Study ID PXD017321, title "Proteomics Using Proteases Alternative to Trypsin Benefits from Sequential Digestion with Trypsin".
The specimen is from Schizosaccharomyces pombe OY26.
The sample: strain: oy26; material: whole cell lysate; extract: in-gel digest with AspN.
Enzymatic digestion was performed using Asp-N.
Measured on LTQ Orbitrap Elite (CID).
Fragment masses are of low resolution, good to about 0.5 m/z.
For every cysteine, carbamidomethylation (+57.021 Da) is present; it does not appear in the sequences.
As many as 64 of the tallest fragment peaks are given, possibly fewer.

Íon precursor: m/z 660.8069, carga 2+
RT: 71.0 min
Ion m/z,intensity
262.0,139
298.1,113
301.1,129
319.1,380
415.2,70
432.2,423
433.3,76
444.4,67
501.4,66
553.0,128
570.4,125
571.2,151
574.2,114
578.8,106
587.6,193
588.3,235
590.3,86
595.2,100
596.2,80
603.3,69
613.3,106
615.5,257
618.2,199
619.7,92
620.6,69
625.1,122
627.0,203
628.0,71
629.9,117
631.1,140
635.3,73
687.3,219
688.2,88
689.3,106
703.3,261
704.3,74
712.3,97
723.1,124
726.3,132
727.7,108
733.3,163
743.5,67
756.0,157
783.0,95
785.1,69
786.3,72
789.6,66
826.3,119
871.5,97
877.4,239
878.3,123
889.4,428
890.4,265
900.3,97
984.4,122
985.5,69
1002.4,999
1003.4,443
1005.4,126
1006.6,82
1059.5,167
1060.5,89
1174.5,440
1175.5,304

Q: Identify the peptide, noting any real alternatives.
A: DTVKGSDWLGDQ (confident)

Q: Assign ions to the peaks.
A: 1002.4 -> b(9)+ | 1003.4 -> b(9)+ M+1 | 1174.5 -> b(11)+ | 889.4 -> b(8)+ | 432.2 -> y(4)+ | 319.1 -> y(3)+ | 1175.5 -> b(11)+ M+1 | 890.4 -> b(8)+ M+1 | 703.3 -> b(7)+ | 877.4 -> y(8)+ | 588.3 -> b(6)+ | 618.2 -> y(5)+ | 1059.5 -> b(10)+ | 733.3 -> y(6)+ | 571.2 -> b(6)-NH3+ | 262.0 -> y(2)+ | 301.1 -> y(3)-H2O+ | 553.0 -> y(10)++ | 1005.4 -> y(9)+ | 878.3 -> y(8)+ M+1 | 984.4 -> b(9)-H2O+ | 298.1 -> b(3)-H2O+ | 871.5 -> b(8)-H2O+ | 1060.5 -> b(10)+ M+1 | 1006.6 -> y(9)+ M+1 | 433.3 -> y(4)+ M+1 | 704.3 -> b(7)+ M+1 | 415.2 -> y(4)-NH3+ | 603.3 -> y(11)++ | 444.4 -> b(4)+ | 501.4 -> b(5)+

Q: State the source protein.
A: Probable succinate dehydrogenase [ubiquinone] flavoprotein subunit, mitochondrial (sdh1, Q9UTJ7), residues 118 to 129.

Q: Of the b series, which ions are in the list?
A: b4, b5, b6, b7, b8, b9, b10 and b11.

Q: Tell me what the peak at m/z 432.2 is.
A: Ion: y(4)+. m/z: 432.2. Corresponds to the last 4 residues (LGDQ), charge 1+.

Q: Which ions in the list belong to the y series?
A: y2, y3, y4, y5, y6, y8, y9, y10 and y11.